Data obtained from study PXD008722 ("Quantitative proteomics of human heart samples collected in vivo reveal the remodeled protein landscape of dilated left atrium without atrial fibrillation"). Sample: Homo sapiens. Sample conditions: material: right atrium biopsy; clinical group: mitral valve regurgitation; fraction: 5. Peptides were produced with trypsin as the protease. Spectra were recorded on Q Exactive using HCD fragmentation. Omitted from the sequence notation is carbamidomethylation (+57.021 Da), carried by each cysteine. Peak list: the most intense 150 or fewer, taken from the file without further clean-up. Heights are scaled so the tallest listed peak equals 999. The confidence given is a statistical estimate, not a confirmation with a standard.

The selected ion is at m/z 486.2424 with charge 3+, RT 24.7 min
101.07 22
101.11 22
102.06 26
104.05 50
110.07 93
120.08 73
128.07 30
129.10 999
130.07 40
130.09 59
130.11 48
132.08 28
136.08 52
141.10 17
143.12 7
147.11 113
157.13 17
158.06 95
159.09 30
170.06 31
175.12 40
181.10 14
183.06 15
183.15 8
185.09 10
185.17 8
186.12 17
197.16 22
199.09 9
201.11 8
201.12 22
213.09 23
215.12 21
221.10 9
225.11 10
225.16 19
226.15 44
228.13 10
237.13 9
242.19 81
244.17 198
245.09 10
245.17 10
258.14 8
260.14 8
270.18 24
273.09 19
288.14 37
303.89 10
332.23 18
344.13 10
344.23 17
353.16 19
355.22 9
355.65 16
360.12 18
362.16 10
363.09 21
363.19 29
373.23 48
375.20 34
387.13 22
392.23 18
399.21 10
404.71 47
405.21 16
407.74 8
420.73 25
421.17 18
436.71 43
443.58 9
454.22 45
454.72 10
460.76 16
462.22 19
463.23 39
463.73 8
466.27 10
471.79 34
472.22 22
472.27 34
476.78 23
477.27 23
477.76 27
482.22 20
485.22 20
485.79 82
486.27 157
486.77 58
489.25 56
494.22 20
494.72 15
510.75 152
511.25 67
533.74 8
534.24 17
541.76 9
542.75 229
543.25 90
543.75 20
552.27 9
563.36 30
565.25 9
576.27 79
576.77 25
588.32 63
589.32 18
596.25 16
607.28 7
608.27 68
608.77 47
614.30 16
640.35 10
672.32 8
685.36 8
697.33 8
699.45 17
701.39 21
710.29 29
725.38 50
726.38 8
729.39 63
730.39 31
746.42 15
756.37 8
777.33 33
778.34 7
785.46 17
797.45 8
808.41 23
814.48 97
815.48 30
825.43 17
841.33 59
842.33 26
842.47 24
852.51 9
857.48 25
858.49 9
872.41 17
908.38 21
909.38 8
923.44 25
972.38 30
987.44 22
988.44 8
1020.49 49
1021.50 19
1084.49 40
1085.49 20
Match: LKMPDM[Oxidation]HVNMPK
Match probability: 99%
Close rivals: -
Modifications: oxidation on M6 | Precursor mass error: +1.2 ppm | Matched intensity: 60% | Cleavages seen: 11 of 11 | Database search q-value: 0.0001 | Protein: Neuroblast differentiation-associated protein AHNAK (AHNAK, Q09666) | Residues: 3281-3292 | Precursor neutral mass: 1455.705 Da
Ion assignments: immonium K = 101.11, immonium M = 104.05, immonium H = 110.07, y1-H2O = 129.10, y1-NH3 = 130.09, y1-H2O isotope = 130.11, y1 = 147.11, b2-NH3 = 225.16, y2-H2O = 226.15, b2 = 242.19, y2 = 244.17, y2 isotope = 245.17, MPD internal = 344.13, b3-H2O = 355.22, PDM[Oxidation] internal = 360.12, y6++ = 363.19, b3 = 373.23, y3 = 375.20, y7-CH4SO++ = 404.71, y7-CH4SO++ isotope = 405.21, y7++ = 436.71, y8-CH4SO++ = 462.22, y4-NH3 = 472.22, HVNM internal = 482.22, y4 = 489.25, y8++ = 494.22, y8++ isotope = 494.72, y9-CH4SO++ = 510.75, y9-CH4SO++ isotope = 511.25, y9-H2O++ = 533.74, y9-NH3++ = 534.24, b9++ = 541.76, y9++ = 542.75, y9++ isotope = 543.25, y9++ 2nd isotope = 543.75, y10-CH4SO++ = 576.27, y10-CH4SO++ isotope = 576.77, y5 = 588.32, y5 isotope = 589.32, PDM[Oxidation]HV internal = 596.25, b10++ = 607.28, y10++ = 608.27, y10++ isotope = 608.77, y11++ = 672.32, PDM[Oxidation]HVN internal = 710.29, y6 = 725.38, y6 isotope = 726.38, y7-CH4SO = 808.41, y7 = 872.41, y8-CH4SO = 923.44, y8 = 987.44, y8 isotope = 988.44, y9-CH4SO = 1020.49, y9-CH4SO isotope = 1021.50, y9 = 1084.49, y9 isotope = 1085.49